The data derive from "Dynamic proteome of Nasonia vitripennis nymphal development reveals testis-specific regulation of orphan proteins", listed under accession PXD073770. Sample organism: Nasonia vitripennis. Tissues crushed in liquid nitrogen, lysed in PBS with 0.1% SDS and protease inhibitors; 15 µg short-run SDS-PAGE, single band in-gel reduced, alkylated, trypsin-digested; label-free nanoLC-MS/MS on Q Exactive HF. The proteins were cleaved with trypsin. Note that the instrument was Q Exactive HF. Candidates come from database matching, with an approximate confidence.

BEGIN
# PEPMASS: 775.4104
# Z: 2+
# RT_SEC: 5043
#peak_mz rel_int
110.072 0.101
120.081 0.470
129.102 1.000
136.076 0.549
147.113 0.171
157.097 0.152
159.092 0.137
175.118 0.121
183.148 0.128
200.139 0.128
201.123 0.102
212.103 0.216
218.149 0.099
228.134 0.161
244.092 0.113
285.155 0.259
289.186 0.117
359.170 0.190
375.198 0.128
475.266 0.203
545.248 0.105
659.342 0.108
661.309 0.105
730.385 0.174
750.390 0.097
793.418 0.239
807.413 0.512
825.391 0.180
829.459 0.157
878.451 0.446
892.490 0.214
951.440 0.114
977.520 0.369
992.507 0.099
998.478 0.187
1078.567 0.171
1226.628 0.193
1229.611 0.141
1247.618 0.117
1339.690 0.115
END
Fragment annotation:
m/z 147.113: y1 +K
m/z 375.198: y3 +NN
m/z 793.418: y7
m/z 892.490: y8 +V
m/z 1078.567: y9 +W
m/z 1339.690: y11 +NF
m/z 129.102: y1-H2O
m/z 183.148: a2
m/z 359.170: internal PNF
m/z 545.248: internal PNFW
m/z 120.081: immonium F
m/z 159.092: immonium W
Likeliest peptide: IPNFWVTAFVNNK, probability 0.99
Theoretical neutral mass: 1548.8089 Da
Error: -1.7 ppm
Intensity explained: 37%
Bond coverage: 6 of 12
Protein match: Protein SET (100118216, A0A7M7G4G2)
Position in protein: 80-92
Another precursor seems to contribute: GVQYLNEIKDSVVAGFQWAAK, charge 3, m/z 775.07; its peaks: b2 157.097, y2 218.149, b3 285.155, y3 289.186, y4 475.266, y6 750.390, y7 807.413, y8 878.451, y9 977.520, b11 1247.618